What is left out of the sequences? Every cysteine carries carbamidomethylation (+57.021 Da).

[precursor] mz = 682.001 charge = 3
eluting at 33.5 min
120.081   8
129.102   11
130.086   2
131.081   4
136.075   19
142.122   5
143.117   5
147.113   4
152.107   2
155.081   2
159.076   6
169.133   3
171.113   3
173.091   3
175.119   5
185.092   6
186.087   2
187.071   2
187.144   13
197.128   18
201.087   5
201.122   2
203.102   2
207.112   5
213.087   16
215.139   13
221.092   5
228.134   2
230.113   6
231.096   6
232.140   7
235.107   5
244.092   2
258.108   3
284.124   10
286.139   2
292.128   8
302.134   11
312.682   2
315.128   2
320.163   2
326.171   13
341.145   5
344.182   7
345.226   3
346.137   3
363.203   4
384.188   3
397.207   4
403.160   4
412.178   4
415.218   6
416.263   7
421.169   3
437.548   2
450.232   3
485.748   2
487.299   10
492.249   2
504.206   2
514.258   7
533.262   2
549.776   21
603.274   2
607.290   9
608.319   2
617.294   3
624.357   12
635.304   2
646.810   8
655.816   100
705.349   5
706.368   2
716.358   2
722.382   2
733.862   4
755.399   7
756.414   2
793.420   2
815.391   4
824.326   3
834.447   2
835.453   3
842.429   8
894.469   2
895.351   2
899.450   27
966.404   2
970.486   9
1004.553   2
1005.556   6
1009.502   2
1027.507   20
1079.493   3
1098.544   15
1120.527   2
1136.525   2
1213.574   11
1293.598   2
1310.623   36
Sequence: LTEAYGVPDAGAGSMHAALGR
Assignment confidence: 0.99
Intensity explained: 82% | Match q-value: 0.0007 | Residues whose order the peaks leave open: L1-T2
Peaks accounted for: 175.119 y1, 232.140 y2, 345.226 y3, 416.263 y4, 487.299 y5, 624.357 y6, 312.682 y6(2+), 755.399 y7, 842.429 y8, 899.450 y9, 450.232 y9(2+), 970.486 y10, 485.748 y10(2+), 1027.507 y11, 514.258 y11(2+), 1098.544 y12, 549.776 y12(2+), 1213.574 y13, 607.290 y13(2+), 1310.623 y14, 655.816 y14(2+), 705.349 y15(2+), 733.862 y16(2+), 815.391 y17(2+), 215.139 b2, 344.182 b3, 415.218 b4, 635.304 b6, 1009.502 y11-H2O, 1293.598 y14-NH3, 646.810 y14-H2O(2+), 197.128 b2-H2O, 326.171 b3-H2O, 397.207 b4-H2O, 617.294 b6-H2O, 716.358 b7-H2O, 187.144 a2, 143.117 int(LG-CO), 159.076 int(DA-CO), 171.113 int(LG), 173.091 int(EA-CO), 185.092 int(PD-CO), 186.087 int(GAG), 187.071 int(DA), 201.087 int(EA), 203.102 int(TE-CO), 207.112 int(AY-CO), 213.087 int(PD), 221.092 int(YG), 231.096 int(TE), 235.107 int(AY), 244.092 int(DAG), 284.124 int(PDA), 292.128 int(AYG), 302.134 int(TEA), 315.128 int(DAGA), 320.163 int(YGV), 341.145 int(PDAG), 421.169 int(EAYG), 136.075 immonium Y

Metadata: Proteins were subjected to digestion with trypsin. Instrument used: Q Exactive HF. Fragmentation used: HCD.